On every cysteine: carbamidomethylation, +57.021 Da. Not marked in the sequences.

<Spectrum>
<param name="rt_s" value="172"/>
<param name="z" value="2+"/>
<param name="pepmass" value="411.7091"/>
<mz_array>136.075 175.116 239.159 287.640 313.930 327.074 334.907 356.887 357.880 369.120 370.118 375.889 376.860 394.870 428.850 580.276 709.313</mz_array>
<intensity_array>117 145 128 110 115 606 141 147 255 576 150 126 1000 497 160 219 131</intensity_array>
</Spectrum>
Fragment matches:
m/z 175.116: y1+ +R
m/z 580.276: y5+
m/z 709.313: y6+ +E
Top candidate: IENFSGR
Est. probability: 90%
Explained intensity: 11% | Backbone bonds with an ion: 3 of 6 | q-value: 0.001 | Measured neutral mass: 821.404 Da | Order not shown by the fragments: N3-G6

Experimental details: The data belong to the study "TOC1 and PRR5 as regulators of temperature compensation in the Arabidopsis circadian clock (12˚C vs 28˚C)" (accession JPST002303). The material is from Arabidopsis thaliana. The proteins underwent trypsin digestion. Spectra were acquired by HCD fragmentation; the instrument was Orbitrap Exploris 480.